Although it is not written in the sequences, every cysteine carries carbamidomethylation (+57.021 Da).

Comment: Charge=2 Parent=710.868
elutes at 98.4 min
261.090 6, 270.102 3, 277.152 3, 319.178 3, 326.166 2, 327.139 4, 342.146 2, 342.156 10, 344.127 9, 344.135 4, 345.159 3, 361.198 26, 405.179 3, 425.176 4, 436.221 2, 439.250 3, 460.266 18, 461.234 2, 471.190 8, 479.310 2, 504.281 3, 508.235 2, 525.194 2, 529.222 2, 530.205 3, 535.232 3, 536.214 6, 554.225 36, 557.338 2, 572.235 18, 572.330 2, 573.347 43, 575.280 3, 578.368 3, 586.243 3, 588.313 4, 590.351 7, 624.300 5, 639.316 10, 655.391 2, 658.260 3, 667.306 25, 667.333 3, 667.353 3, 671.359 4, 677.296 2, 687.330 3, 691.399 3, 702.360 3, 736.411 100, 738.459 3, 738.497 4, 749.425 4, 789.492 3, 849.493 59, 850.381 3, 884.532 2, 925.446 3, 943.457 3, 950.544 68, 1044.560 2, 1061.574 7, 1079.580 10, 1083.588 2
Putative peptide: [Gln->pyro-Glu]-QVMETLYLVWR
Probability: 0.99
Molecular formula: C67H101N15O17S | Share of listed intensity explained: 73% | Cleavages seen: 7 of 10 | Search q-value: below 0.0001 | Precursor neutral mass: 1419.721 Da | Order not shown by the fragments: Q1-M3, W10-R11
Fragment assignments:
- 361.198: y2 +WR
- 460.266: y3 +V
- 573.347: y4 +L
- 736.411: y5 +Y
- 849.493: y6 +L
- 950.544: y7 +T
- 1079.580: y8 +E
- 342.146: b3 +[Gln->pyro-Glu]-QVM
- 471.190: b4 +E
- 572.235: b5 +T
- 1061.574: y8-H2O
- 554.225: b5-H2O
- 667.306: b6-H2O
- 943.457: b8-H2O
- 702.360: prec-NH3²⁺
- 261.090: internal ME
- 277.152: internal LY

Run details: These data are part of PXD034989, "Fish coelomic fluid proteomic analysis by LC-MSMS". Protein digestion was performed with trypsin. The instrument in this experiment was timsTOF Pro.